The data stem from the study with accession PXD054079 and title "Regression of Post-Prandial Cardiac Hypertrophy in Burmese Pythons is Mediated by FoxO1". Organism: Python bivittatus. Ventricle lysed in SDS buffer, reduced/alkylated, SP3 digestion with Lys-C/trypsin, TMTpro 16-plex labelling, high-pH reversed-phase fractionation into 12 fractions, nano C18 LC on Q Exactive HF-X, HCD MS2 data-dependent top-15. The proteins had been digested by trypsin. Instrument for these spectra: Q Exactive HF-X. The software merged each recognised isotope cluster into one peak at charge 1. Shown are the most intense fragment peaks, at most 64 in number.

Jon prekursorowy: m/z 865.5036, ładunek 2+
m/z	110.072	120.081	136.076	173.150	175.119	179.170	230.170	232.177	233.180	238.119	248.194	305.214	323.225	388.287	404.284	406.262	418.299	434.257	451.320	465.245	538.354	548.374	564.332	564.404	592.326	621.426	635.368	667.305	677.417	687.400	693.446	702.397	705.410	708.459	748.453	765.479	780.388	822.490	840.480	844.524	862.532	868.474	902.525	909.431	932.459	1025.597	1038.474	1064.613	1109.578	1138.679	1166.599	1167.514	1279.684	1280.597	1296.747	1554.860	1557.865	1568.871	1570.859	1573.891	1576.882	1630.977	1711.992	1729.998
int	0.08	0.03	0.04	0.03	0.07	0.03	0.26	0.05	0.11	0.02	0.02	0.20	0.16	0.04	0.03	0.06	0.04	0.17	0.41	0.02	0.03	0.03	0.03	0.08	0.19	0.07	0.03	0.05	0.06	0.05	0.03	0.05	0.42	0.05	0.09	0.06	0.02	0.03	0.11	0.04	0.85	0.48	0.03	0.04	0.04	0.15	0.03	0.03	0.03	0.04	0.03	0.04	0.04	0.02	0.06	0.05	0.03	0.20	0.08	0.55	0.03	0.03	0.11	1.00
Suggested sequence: [TMTpro]-EGTLYPGSGLK[TMTpro]
Assignment confidence: 99%
Molecular formula: C66[13C]14H130N14[15N]4O23; Backbone bonds with an ion: 9 of 10; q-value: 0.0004; Protein's organism: Python bivittatus; Observed mass: 1728.993 Da
Annotation: 136.076 [immonium Y], 305.214 [cleaved tag], 406.262 [a1], 434.257 [b1], 451.320 [y1], 564.332 [a3], 564.404 [y2], 592.326 [b3], 621.426 [y3], 677.417 [a4], 687.400 [b4-H2O], 705.410 [b4], 708.459 [y4], 748.453 [y5-NH3], 765.479 [y5], 840.480 [a5], 844.524 [y6-H2O], 862.532 [y6], 868.474 [b5], 1025.597 [y7], 1109.578 [b8], 1138.679 [y8], 1166.599 [b9], 1279.684 [b10], 1296.747 [y10], 1729.998 [parent]